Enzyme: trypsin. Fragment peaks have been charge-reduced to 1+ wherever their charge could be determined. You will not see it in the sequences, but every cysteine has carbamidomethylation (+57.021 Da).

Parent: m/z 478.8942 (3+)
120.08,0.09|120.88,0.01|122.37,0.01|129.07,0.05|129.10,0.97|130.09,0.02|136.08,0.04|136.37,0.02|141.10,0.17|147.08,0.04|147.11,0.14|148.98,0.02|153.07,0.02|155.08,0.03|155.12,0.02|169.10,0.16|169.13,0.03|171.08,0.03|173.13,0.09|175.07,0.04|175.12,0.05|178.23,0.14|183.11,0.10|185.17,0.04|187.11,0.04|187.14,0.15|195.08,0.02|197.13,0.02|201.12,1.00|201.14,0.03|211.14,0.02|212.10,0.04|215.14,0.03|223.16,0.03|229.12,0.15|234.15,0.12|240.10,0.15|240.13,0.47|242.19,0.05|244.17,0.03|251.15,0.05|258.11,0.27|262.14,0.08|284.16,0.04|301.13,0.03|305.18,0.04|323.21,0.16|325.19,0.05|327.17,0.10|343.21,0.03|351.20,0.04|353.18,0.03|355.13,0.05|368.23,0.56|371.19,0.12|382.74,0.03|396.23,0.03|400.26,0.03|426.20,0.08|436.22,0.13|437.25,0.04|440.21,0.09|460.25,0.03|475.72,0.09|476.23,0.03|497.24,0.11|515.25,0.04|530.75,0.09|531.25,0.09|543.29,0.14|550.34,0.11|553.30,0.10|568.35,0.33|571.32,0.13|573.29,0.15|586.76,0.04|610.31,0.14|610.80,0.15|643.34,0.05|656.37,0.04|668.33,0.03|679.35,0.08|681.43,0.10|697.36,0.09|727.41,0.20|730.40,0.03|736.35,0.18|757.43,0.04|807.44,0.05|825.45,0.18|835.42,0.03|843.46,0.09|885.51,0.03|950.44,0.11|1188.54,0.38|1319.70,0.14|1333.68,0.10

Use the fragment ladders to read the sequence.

Neutral precursor mass: 1433.661 Da, from m/z 478.8942 at charge 3+.

From a start of water plus a proton (19.018), the y ions read from the C-terminal end:
y1 147.11: +128.09 = K
y2 234.15: +87.04 = S
y3 305.18: +71.03 = A
y4 436.22: +131.04 = M
y5 573.29: +137.07 = H
y6 736.35: +163.06 = Y
y7 835.42: +99.07 = V
y8 950.44: +115.02 = D
Beyond the last y ion, up to the whole peptide (MH+): 484.23 = a gap of unknown composition

So far the sequence reads [gap 484.23]DVYHMASK, with masses in place of the unread parts.

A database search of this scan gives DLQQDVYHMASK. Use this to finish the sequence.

Gap 484.23 -> DLQQ (484.228)
Its calculated mass is 1433.661 Da, and the precursor gives 1433.661.

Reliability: very high
Fragment matches:
ion	m/z
y1-H2O	129.10
y1-NH3	130.09
imm. Y	136.08
y1	147.11
a2	201.12
b2	229.12
y2	234.15
y3	305.18
y4	436.22
y8²⁺	475.72
y9-H2O²⁺	530.75
y9-NH3²⁺	531.25
y5	573.29
y6	736.35
y7	835.42
y8	950.44
y10-H2O	1188.54